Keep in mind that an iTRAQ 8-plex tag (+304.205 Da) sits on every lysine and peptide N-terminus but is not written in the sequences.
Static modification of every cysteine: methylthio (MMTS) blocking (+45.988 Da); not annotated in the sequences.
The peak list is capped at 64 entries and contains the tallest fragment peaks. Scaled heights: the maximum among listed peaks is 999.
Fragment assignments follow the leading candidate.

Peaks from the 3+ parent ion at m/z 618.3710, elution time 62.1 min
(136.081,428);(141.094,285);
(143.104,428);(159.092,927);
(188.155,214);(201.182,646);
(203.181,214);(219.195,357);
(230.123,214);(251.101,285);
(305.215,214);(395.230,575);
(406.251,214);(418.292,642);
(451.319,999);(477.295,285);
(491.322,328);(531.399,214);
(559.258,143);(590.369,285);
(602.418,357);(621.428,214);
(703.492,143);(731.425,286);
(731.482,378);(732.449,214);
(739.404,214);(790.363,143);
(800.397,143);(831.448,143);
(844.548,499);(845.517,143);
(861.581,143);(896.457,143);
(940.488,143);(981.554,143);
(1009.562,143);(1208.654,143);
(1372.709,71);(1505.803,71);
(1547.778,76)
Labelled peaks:
imm W 159.092
intact tag 305.215
b1 418.292
y1 451.319
b3 602.418
y3 621.428
b5 844.548
y6 1009.562
Top candidate: LIAELWDSGIK
Certainty: confident
Modifications: only the fixed ones
Chemical formula: C72[13C]14H141N19[15N]2O23
Calculated mass: 1852.0920 Da
Precursor mass error: -0.4 ppm
Intensity explained: 34%
Cleavages seen: 5 of 10
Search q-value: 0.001
Measured neutral mass: 1852.091 Da

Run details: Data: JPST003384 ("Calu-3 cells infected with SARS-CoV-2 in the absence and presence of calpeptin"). Taxon: Homo sapiens. Digestion enzyme: trypsin. Instrument used: TripleTOF 5600.